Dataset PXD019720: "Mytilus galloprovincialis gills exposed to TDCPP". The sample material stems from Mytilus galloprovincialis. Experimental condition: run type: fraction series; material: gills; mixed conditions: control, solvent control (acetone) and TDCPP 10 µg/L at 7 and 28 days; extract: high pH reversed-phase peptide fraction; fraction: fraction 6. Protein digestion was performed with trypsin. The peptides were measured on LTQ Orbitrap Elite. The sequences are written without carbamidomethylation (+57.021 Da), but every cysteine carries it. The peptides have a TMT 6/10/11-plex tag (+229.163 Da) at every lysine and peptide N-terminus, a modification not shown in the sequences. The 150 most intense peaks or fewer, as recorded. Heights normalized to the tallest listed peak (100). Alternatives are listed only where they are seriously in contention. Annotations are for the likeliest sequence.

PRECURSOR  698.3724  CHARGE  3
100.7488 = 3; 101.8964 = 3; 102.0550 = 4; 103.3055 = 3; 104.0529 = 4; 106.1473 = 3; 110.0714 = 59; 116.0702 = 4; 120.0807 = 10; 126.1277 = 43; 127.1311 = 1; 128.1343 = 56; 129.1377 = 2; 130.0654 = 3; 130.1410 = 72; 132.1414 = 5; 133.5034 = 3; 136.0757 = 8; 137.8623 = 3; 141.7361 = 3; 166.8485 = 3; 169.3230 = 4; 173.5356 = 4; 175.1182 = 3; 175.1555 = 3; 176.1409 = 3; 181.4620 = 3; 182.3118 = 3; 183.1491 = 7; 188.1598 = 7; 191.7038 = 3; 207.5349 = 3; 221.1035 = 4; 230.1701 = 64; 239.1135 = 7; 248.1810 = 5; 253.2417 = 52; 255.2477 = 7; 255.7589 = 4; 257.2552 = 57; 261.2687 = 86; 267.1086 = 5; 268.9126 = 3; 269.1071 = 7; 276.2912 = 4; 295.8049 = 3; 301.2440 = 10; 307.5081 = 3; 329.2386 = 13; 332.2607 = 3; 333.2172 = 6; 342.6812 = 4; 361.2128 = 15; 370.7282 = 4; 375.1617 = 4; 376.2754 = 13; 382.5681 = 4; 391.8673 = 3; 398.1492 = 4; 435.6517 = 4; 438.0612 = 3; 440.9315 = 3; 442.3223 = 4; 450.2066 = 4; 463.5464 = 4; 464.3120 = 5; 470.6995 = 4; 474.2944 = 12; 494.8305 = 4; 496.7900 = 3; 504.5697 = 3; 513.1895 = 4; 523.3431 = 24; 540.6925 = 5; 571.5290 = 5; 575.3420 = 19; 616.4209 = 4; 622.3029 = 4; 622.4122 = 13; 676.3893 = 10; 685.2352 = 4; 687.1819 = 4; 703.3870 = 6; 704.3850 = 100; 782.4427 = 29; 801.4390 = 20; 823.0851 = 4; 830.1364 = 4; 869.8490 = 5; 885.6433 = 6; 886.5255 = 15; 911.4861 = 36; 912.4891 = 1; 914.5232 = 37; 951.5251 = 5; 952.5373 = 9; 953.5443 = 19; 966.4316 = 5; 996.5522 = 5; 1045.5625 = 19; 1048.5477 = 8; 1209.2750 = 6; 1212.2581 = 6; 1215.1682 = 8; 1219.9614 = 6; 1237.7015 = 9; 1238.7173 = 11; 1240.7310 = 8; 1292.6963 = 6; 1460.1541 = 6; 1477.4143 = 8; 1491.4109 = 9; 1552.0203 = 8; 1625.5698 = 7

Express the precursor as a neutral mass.
The expression (m/z − 1.00728) × 3 evaluates to 2092.095 Da.

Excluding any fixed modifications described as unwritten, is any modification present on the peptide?
No, there is none to report.

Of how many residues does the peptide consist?
Number of residues: 13.

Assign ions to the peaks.
102.0550 is imm. E, 104.0529 is imm. M, 110.0714 is imm. H, 120.0807 is imm. F, 126.1277 is tag reporter, 127.1311 is tag reporter, 128.1343 is tag reporter, 129.1377 is tag reporter, 130.1410 is tag reporter, 230.1701 is cleaved tag, 333.2172 is a1, 361.2128 is b1, 376.2754 is y1, 398.1492 is internal MHE, 474.2944 is b2, 523.3431 is y2, 575.3420 is b3, 622.4122 is y3, 676.3893 is a4, 704.3850 is b4, 782.4427 is y4, 801.4390 is b5, 886.5255 is a6, 911.4861 is y5, 912.4891 is y5 isotope, 914.5232 is b6, 1045.5625 is b7, 1048.5477 is y6

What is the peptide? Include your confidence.
MLTEPIMHECVFK
Reliability: 99%